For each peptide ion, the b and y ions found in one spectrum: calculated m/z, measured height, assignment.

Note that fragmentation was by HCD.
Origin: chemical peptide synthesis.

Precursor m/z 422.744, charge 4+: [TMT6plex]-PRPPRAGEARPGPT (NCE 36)
120.066: 4% "y1";
217.118: 58% "y2";
242.166: 100% "b2++";
274.140: 8% "y3";
278.515: 23% "b5+++";
290.692: 8% "b3++";
364.215: 31% "b8+++";
371.193: 19% "y4";
387.895: 12% "b9+++";
402.551: 8% "y12+++";
439.928: 12% "b10+++";
472.279: 12% "b11+++";
491.286: 19% "b12+++";
506.270: 12% "y10++";
527.294: 4% "y5";
545.820: 12% "b8++";
554.797: 27% "y11++";
581.338: 31% "b9++";
598.331: 27% "y6";
603.323: 96% "y12++";
784.395: 8% "y8";
855.432: 8% "y9"

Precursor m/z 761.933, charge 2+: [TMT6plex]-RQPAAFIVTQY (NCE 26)
182.081: 4% "y1";
310.140: 17% "y2";
377.232: 4% "b5++";
386.271: 5% "b1";
411.187: 20% "y3";
450.766: 23% "b6++";
507.308: 57% "b7++";
510.256: 4% "y4";
514.330: 8% "b2";
556.843: 89% "b8++";
607.366: 66% "b9++";
623.340: 2% "y5";
671.396: 100% "b10++";
682.420: 6% "b4";
900.525: 21% "b6";
1009.535: 3% "y9";
1013.609: 40% "b7";
1112.678: 59% "b8";
1213.725: 28% "b9";
1341.784: 3% "b10"

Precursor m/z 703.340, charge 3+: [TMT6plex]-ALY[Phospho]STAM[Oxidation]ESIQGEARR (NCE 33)
175.119: 87% "y1";
201.632: 58% "y3++";
266.154: 6% "y4++";
294.664: 44% "y5++";
301.207: 47% "b1";
331.220: 7% "y2";
358.694: 26% "y6++";
402.257: 22% "y3";
414.291: 20% "b2";
415.236: 24% "y7++";
458.752: 100% "y8++";
523.273: 22% "y9++";
588.321: 30% "y5";
596.791: 24% "y10++";
632.309: 13% "y11++";
657.321: 28% "b3";
716.380: 29% "y6";
744.353: 16% "b4";
845.401: 27% "b5";
916.438: 52% "b6";
967.450: 35% "b15++";
1063.473: 12% "b7";
1192.516: 8% "b8"

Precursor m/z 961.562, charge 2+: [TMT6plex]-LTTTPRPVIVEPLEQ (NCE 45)
147.076: 44% "y1";
276.119: 8% "y2";
343.254: 90% "b1";
444.302: 48% "b2";
486.256: 10% "y4";
498.806: 6% "b7++";
545.350: 49% "b3";
548.340: 17% "b8++";
604.882: 10% "b9++";
646.397: 100% "b4";
654.416: 7% "b10++";
718.937: 14% "b11++";
767.464: 8% "b12++";
899.551: 8% "b6";
1095.672: 8% "b8";
1208.756: 9% "b9";
1276.726: 11% "y11";
1436.867: 5% "b11"

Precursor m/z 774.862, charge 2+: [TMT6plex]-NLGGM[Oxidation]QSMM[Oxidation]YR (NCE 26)
175.119: 58% "y1";
338.182: 14% "y2";
344.213: 100% "b1";
457.297: 87% "b2";
485.218: 6% "y3";
514.319: 30% "b3";
571.340: 10% "b4";
616.258: 11% "y4";
703.290: 15% "y5";
718.376: 13% "b5";
831.349: 11% "y6";
846.434: 23% "b6";
933.466: 17% "b7";
1035.406: 14% "y8";
1064.507: 37% "b8";
1092.427: 58% "y9";
1205.511: 35% "y10";
1211.542: 23% "b9";
1374.605: 18% "b10"

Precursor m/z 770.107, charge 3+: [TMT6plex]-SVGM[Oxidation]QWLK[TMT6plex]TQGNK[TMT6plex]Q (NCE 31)
317.202: 50% "b1";
416.271: 50% "b2";
631.385: 50% "y7++";
675.399: 100% "y4";
687.927: 50% "y8++";
702.907: 100% "b8++";
803.457: 50% "y5";
904.505: 100% "y6"

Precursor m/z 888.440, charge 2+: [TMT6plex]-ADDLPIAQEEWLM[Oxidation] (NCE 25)
166.053: 35% "y1";
279.137: 100% "y2";
465.217: 43% "y3";
531.261: 17% "b3";
594.259: 7% "y4";
644.345: 68% "b4";
723.302: 5% "y5";
854.482: 81% "b6";
922.398: 6% "y7";
925.519: 55% "b7";
1053.578: 49% "b8";
1132.534: 12% "y9";
1182.620: 32% "b9";
1311.663: 96% "b10";
1497.742: 39% "b11";
1610.826: 6% "b12"